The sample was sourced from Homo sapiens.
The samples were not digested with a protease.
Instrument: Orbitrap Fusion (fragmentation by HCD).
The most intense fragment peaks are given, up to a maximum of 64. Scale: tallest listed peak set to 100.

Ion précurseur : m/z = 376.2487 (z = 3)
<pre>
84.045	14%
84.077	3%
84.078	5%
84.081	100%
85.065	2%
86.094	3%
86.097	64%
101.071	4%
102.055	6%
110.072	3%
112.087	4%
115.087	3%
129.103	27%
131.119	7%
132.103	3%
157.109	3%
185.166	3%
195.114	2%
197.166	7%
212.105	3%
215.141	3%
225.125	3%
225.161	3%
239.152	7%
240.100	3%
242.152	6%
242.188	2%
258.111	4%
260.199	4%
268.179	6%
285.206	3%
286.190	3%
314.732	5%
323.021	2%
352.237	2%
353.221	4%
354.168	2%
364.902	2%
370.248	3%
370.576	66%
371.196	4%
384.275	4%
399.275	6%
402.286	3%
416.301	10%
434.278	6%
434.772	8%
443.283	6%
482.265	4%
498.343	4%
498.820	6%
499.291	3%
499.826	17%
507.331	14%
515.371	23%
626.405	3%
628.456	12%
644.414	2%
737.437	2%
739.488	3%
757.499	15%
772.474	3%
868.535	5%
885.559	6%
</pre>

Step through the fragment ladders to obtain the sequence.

Neutral mass 1125.724 Da (precursor m/z 376.2487, 3+).

y ions read from the C-terminal end; the starting point is water plus a proton (19.018):
y1 132.103: +113.085 = L/I
y2 260.199: +128.096 = K
y3 416.301: +156.102 = R
y4 515.371: +99.070 = V
y5 628.456: +113.085 = L/I
y6 757.499: +129.043 = E
y7 885.559: +128.060 = Q
The last y ion falls 241.17 short of MH+, which corresponds to possibly K + L/I (order not shown)

b ions: N-terminus first, starting mass one proton (1.007):
b2 242.188: +241.181 = possibly K + L/I (order not shown)
b3 370.248: +128.060 = Q
b4 499.291: +129.043 = E

These singly charged ions give only part of the sequence: [241.181 Da]QELVRKL. L stands for leucine or isoleucine, which have the same mass.

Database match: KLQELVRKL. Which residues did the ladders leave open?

241.181: KL, 241.179 by calculation
Total: 1125.723 Da calculated, 1125.724 Da from the precursor.

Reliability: 99%
Explained peaks:
ion	m/z
E-H2O immonium	84.045
K-NH3 immonium	84.081
L/I immonium	86.097
Q immonium	101.071
E immonium	102.055
R-NH3 immonium	112.087
y1	132.103
b2-NH3	225.161
internal QE-H2O	240.100
internal LQ	242.152
b2	242.188
internal QE	258.111
y2	260.199
internal RK	285.206
y5²⁺	314.732
b3-H2O	352.237
b3-NH3	353.221
b3	370.248
precursor-NH3³⁺	370.576
internal LQE	371.196
internal VRK	384.275
y3-NH3	399.275
y3	416.301
b7²⁺	434.278
y7-NH3²⁺	434.772
y7²⁺	443.283
b4-NH3	482.265
y4-NH3	498.343
b4	499.291
y8²⁺	499.826
y4	515.371
y5	628.456
y6-H2O	739.488
y6	757.499
y7-NH3	868.535
y7	885.559